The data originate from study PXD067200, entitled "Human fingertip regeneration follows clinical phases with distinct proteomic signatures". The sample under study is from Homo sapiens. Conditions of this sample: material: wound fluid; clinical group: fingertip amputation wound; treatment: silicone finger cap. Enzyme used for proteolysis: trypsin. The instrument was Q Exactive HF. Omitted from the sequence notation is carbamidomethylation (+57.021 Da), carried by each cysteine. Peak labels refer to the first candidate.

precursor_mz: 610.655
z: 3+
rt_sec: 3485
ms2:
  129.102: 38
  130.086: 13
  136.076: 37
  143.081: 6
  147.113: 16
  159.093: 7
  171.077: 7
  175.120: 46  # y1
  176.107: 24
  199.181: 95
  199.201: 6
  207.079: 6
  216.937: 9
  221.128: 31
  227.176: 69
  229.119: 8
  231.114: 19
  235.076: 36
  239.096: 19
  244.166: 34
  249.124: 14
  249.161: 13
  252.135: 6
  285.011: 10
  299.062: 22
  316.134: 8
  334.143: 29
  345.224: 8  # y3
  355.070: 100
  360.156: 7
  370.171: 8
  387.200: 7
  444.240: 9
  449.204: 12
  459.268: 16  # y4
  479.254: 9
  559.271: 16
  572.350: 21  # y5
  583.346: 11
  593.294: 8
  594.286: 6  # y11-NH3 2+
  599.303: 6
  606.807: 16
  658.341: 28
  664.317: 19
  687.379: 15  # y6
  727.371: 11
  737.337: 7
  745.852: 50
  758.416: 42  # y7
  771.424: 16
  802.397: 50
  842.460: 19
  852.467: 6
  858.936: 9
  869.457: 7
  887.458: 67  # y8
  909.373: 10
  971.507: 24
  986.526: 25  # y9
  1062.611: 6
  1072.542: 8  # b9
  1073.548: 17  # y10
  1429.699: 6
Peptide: ELNLRMSVEADINGLR (secure, 99%)
Chemical formula: C76H132N24O26S | Backbone bonds with an ion: 9 of 15 | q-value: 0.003 | From protein: Keratin, type I cytoskeletal 14 (KRT14, P02533) | Residues the ladder does not order: E1-M6, G14-L15